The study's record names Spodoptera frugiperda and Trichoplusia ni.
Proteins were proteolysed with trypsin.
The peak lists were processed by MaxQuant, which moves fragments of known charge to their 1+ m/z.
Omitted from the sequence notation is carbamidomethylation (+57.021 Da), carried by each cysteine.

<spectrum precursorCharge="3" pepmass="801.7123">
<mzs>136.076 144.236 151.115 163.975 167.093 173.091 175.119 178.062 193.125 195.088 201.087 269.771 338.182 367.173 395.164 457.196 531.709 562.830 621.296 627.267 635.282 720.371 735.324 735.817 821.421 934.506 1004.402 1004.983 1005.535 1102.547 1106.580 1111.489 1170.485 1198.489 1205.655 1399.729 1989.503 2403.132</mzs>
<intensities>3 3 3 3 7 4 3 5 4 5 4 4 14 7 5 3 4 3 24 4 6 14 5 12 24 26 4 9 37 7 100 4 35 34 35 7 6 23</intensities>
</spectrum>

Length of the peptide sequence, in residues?
It has 22 residues.

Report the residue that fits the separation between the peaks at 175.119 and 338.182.
gap=163.063; residue=tyrosine (Y); residue mass=163.063

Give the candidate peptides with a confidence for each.
AEGHGDNWHGHVTALTVGPEYR
ID confidence: confident

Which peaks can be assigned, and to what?
136.076 Imm-Y, 167.093 internal-GH-CO, 173.091 a2, 175.119 y1, 195.088 internal-GH, 201.087 b2, 338.182 y2, 367.173 a4, 395.164 b4, 621.296 y5, 720.371 y6, 735.324 b14^2, 821.421 y7, 934.506 y8, 1004.402 b9, 1004.983 y18^2, 1005.535 y9, 1106.580 y10, 1170.485 a11, 1198.489 b11, 1205.655 y11, 1399.729 y13, 2403.132 parent

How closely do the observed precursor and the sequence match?
From the calculated m/z, 801.7123, an error of -0.1 ppm follows.

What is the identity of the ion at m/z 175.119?
m/z 175.119 represents y1, namely the last residue (R), charge 1+.

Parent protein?
N-alpha-acetyltransferase 20 (LOC113496070, A0A7E5VRR8, Trichoplusia ni), residues 61 to 82.

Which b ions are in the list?
b2, b4, b9, b11 and b14.